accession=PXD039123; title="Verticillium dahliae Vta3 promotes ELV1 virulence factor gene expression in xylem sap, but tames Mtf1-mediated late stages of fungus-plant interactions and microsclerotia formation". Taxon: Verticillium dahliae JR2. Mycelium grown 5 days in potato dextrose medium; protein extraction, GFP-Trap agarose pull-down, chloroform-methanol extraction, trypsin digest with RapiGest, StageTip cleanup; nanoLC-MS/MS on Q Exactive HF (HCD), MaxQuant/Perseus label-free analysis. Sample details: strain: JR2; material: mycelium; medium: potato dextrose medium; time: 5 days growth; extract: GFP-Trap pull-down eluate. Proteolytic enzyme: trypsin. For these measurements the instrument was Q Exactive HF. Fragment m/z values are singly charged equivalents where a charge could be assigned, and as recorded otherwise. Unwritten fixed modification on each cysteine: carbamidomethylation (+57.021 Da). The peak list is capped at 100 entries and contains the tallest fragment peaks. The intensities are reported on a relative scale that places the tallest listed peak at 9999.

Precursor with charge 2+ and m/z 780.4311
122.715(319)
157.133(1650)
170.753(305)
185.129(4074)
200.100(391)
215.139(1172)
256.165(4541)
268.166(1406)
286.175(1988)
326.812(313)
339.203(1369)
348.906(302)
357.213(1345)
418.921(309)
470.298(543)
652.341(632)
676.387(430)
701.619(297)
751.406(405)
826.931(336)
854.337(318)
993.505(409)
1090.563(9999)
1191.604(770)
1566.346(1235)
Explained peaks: 652.341 (y5); 751.406 (y6 +V); 993.505 (y9 +GNA); 1090.563 (y10 +P); 1191.604 (y11 +T); 185.129 (b2 +AL); 256.165 (b3 +A); 470.298 (b5 +LT); 157.133 (a2); 215.139 (int(LT)); 268.166 (int(ALT-H2O)); 286.175 (int(ALT))
Peptide matches:
1. ALALTPGNAVYLSNR, 0.99
Modified residues: none
Molecular formula: C69H114N20O21
Precursor error: +0.6 ppm
Matched intensity: 79%
Observed mass: 1558.848 Da
Order taken from the database: A1-L2, G7-A9, Y11-R15